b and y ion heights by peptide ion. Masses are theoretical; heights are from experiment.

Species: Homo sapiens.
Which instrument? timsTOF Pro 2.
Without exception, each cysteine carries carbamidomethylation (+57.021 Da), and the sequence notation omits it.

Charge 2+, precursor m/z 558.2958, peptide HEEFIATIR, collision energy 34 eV
267.109 [43] "b2"
396.151 [68] "b3"
460.288 [34] "y4"
543.220 [73] "b4"
573.372 [10] "y5"
720.440 [68] "y6"
727.341 [58] "b6"
828.389 [38] "b7"
849.483 [64] "y7"
941.473 [41] "b8"
978.525 [100] "y8"

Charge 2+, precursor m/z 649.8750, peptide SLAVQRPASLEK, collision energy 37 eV
272.160 [41] "b3"
276.155 [55] "y2"
389.239 [51] "y3"
476.271 [69] "y4"
547.309 [62] "y5"
644.361 [48] "y6"
655.389 [19] "b6"
752.441 [16] "b7"
800.462 [55] "y7"
823.478 [47] "b8"
910.510 [47] "b9"
928.521 [14] "y8"
1023.595 [100] "b10"
1027.589 [43] "y9"
1098.627 [86] "y10"
1152.637 [22] "b11"
1211.711 [28] "y11"

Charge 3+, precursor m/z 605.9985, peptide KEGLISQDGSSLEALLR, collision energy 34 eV
288.203 [98] "y2"
401.245 [100] "y7 2+"
436.230 [92] "b8 2+"
541.334 [72] "b5"
601.367 [43] "y5"
801.483 [82] "y7"
1060.563 [40] "y10"

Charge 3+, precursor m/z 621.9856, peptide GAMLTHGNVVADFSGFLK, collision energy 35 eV
407.265 [68] "y3"
441.219 [58] "b9 2+"
464.287 [31] "y4"
474.238 [37] "b5"
551.319 [100] "y5"
611.297 [31] "b6"
668.318 [32] "b7"
695.859 [50] "y13 2+"
698.387 [64] "y6"
746.383 [80] "y14 2+"
782.361 [43] "b8"
802.925 [55] "y15 2+"
813.414 [42] "y7"
868.445 [90] "y16 2+"
881.430 [16] "b9"
884.451 [41] "y8"
980.498 [6] "b10"
983.520 [24] "y9"
1166.562 [35] "b12"
1196.631 [55] "y11"
1253.652 [41] "y12"

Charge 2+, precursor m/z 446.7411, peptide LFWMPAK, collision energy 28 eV
218.150 [28] "y2"
315.203 [48] "y3"
446.243 [25] "y4"
447.239 [24] "b3"
632.323 [100] "y5"
779.391 [52] "y6"

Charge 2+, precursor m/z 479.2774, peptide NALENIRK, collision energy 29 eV
299.171 [40] "b3"
416.298 [23] "y3"
530.341 [71] "y4"
542.257 [19] "b5"
659.383 [100] "y5"
772.468 [56] "y6"
811.442 [42] "b7"
843.505 [23] "y7"

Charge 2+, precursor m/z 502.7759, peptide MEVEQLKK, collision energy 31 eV
261.090 [76] "b2"
360.159 [79] "b3"
388.292 [63] "y3"
489.201 [88] "b4"
516.350 [100] "y4"
617.260 [45] "b5"
645.393 [77] "y5"
730.344 [70] "b6"
744.461 [78] "y6"
858.439 [49] "b7"
873.504 [48] "y7"